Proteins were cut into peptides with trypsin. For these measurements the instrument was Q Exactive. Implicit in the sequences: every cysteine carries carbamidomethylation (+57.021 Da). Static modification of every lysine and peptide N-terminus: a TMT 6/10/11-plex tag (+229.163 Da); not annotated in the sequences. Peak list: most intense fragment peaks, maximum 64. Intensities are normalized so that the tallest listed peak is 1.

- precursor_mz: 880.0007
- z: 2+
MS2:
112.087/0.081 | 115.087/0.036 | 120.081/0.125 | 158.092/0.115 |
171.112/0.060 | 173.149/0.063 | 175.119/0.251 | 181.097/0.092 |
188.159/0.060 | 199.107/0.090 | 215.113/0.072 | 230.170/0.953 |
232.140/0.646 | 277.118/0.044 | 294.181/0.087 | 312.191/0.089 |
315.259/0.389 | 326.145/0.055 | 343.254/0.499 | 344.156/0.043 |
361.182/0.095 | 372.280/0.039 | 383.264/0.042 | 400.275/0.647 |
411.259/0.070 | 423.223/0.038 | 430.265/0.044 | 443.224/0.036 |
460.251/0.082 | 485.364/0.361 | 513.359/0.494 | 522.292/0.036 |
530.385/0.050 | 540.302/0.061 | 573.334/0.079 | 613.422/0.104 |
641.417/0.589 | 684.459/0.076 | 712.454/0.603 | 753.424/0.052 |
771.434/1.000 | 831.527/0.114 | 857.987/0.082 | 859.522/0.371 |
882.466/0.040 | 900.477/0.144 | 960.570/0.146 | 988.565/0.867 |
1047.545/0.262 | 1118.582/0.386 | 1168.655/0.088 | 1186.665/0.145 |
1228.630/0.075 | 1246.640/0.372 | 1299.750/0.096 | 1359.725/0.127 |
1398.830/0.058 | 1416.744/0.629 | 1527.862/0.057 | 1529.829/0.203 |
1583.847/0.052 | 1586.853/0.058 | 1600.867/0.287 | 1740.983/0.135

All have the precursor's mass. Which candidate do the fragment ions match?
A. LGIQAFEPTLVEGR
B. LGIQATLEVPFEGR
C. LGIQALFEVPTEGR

Candidate A. How many b and y ions does each candidate match? 22 for A, 15 for B and 15 for C.

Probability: 0.99
Fragment matches:
ion	m/z
y1+ +R	175.119
y2+ +G	232.140
y3+ +E	361.182
y4+ +V	460.251
y5+ +L	573.334
y7+ +PT	771.434
y8+ +E	900.477
y9+ +F	1047.545
y10+ +A	1118.582
y11+ +Q	1246.640
y12+ +I	1359.725
y13+ +G	1416.744
b1+ +L	343.254
b2+ +G	400.275
b3+ +I	513.359
b4+ +Q	641.417
b5+ +A	712.454
b6+ +F	859.522
b7+ +E	988.565
b9+ +PT	1186.665
b10+ +L	1299.750
b12+ +VE	1527.862
y1-NH3+	158.092
y2-NH3+	215.113
y3-NH3+	344.156
y4-NH3+	443.224
y7-H2O+	753.424
y8-H2O+	882.466
y11-H2O+	1228.630
b9-H2O+	1168.655
a1+	315.259
a2+	372.280
a3+	485.364
a4+	613.422
a5+	684.459
a6+	831.527
a7+	960.570
internal GI	171.112
internal PT-H2O	181.097
internal PT	199.107
internal FE	277.118
internal PTL-H2O	294.181
internal PTL	312.191
internal PTLV	411.259
internal PTLVE	540.302
imm. R-NH3	112.087
imm. F	120.081
whole tag	230.170